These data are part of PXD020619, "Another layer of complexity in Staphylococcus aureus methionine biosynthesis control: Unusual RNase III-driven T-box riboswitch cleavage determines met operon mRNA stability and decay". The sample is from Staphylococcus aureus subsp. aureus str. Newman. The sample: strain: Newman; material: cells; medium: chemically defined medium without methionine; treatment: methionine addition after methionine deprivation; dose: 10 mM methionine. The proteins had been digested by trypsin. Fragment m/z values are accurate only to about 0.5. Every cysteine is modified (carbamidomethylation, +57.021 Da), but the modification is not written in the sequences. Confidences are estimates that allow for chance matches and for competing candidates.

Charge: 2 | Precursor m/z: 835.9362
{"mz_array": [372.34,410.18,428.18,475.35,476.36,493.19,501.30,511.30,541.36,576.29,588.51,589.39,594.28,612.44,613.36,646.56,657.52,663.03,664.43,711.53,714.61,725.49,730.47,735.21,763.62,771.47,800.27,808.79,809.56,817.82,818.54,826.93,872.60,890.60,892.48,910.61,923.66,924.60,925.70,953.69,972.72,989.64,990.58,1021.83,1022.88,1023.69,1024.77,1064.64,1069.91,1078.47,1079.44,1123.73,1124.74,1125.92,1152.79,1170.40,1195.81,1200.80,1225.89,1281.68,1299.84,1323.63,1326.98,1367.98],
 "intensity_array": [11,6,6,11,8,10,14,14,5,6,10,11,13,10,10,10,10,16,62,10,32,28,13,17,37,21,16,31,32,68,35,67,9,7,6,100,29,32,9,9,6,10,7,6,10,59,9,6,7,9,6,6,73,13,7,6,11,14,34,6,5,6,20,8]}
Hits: {"ENTTTTLFVYEKPK": "near certain, 99%"}
Chemical formula: C76H119N17O25 | Precursor error: +0.9 ppm | Intensity explained: 51% | Cleavages seen: 10 of 13 | Protein match: non-specific protein-tyrosine kinase (capB, A0A0H3K5M2) | Protein positions: 8-21 | Protein's organism: Staphylococcus aureus | Residues the ladder does not order: N2-T3, K12-K14
Peak labels: y3 at 372.34, b4-H2O at 428.18, y4 at 501.30, y10++ at 613.36, y5 at 664.43, y12++ or b12++ at 714.61, y6 at 763.62, y13++ at 771.47, p-H2O++ at 826.93, b8-H2O at 890.60, y7-H2O at 892.48, y7 at 910.61, b9-H2O at 989.64, y8 at 1023.69, y8 M+1 at 1024.77, y9 at 1124.74, y9 M+1 at 1125.92, b10-H2O at 1152.79, y10 at 1225.89, b11-H2O at 1281.68, b11 at 1299.84, y11 at 1326.98